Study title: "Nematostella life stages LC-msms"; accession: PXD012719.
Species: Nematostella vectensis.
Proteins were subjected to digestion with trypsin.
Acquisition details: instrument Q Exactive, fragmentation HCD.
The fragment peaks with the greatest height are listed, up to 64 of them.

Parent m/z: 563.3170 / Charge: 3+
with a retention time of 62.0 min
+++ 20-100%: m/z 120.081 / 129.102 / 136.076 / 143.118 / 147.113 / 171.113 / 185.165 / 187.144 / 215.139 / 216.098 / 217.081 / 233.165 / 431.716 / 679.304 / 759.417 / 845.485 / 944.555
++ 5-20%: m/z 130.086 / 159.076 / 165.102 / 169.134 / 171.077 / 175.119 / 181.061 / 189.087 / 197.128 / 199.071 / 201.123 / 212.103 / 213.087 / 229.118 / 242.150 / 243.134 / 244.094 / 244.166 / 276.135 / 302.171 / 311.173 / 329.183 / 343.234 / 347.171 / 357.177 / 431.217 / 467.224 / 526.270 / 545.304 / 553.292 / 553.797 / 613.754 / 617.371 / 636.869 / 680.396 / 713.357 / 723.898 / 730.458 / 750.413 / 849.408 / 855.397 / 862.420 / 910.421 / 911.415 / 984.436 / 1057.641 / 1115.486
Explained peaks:
- 147.113: y1
- 617.371: y5
- 730.458: y6
- 845.485: y7
- 944.555: y8
- 1057.641: y9
- 636.869: y12^2
- 723.898: y14^2
- 759.417: y15^2
- 171.113: b2
- 242.150: b3
- 329.183: b4
- 129.102: y1-H2O
- 130.086: y1-NH3
- 750.413: y15-H2O^2
- 311.173: b4-H2O
- 143.118: a2
- 216.098: GGT internal
Top hit: AVASSGGTIVDLNTVRK (very strong, 99%)
Modified residues: none; Precursor error: +1.6 ppm; Share of listed intensity explained: 39%; Bond coverage: 10 of 16; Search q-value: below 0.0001; Organism: Nematostella vectensis